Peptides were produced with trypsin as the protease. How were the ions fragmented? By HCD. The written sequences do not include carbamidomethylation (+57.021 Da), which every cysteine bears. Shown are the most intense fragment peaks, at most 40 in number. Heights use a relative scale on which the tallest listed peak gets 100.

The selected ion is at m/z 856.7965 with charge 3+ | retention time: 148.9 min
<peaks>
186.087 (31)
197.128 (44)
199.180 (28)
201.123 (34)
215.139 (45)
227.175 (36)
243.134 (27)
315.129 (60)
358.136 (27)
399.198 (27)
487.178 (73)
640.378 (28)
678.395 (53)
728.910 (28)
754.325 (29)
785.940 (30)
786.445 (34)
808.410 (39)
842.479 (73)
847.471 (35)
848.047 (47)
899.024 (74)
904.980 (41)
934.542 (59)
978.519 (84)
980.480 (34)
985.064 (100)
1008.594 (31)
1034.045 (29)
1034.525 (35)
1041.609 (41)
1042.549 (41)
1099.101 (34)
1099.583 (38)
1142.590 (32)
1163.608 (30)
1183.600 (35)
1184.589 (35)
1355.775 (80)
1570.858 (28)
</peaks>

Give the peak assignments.
| m/z | ion |
|---|---|
| 186.087 | internal GQ |
| 197.128 | internal LT-H2O |
| 199.180 | internal LL-CO |
| 215.139 | internal LT |
| 227.175 | internal LL |
| 243.134 | internal EL |
| 315.129 | internal GQE |
| 358.136 | b3 |
| 399.198 | y3 |
| 487.178 | b4 |
| 678.395 | y12++ |
| 728.910 | y13++ |
| 785.940 | y14++ |
| 786.445 | y14++ iso1 |
| 842.479 | y15++ |
| 899.024 | y16++ |
| 934.542 | y17++ |
| 985.064 | y18++ |
| 1008.594 | y9 |
| 1041.609 | y19++ |
| 1355.775 | y12 |
| 1570.858 | y14 |

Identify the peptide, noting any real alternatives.
[+43.0058]-EGQELTALLNTPHIQALLLAHDK
How sure: 0.99

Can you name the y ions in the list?
y3, y9, y12, y13, y14, y15, y16, y17, y18 and y19.